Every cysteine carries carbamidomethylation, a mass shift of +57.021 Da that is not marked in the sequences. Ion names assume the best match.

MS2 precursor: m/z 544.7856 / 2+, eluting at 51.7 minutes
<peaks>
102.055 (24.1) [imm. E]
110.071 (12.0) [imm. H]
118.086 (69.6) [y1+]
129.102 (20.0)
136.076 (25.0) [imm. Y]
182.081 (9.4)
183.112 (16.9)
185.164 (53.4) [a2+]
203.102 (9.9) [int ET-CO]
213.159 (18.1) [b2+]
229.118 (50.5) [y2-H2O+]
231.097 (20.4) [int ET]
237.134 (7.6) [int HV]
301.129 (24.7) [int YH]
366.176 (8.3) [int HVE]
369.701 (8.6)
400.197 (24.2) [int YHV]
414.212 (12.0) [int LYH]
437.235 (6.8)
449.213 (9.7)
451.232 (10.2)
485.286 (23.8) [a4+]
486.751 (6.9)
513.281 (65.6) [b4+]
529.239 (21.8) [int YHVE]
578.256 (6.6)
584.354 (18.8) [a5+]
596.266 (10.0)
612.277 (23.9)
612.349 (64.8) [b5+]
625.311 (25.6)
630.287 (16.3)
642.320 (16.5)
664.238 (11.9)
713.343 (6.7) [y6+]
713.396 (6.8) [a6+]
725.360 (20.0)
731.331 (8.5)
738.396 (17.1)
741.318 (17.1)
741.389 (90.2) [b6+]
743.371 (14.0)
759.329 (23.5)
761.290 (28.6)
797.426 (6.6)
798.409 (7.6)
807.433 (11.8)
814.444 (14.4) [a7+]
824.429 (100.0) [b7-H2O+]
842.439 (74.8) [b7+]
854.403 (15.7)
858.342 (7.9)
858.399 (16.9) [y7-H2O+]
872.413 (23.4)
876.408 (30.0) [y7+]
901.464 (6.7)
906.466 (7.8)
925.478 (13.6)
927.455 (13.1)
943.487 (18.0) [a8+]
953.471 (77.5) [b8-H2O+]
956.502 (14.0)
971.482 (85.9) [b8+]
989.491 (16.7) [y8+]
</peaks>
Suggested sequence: VLYHVETEV (99%)
Modifications: none; Monoisotopic mass: 1087.5550 Da; Precursor error: +1.5 ppm; Matched intensity: 71%; Measured neutral mass: 1087.557 Da

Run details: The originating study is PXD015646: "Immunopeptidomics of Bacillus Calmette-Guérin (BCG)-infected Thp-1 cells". Sample conditions: organism: Homo sapiens infected with Mycobacterium bovis BCG; strain: THP-1; material: macrophage-like cells (PMA-differentiated); treatment: infection with BCG-GFP; extract: HLA class I-bound peptides (W6/32 immunoprecipitation); fraction: pooled odd HPLC fractions. Keep in mind that nobody digested this sample with a protease before measuring it. Run on Orbitrap Fusion Lumos.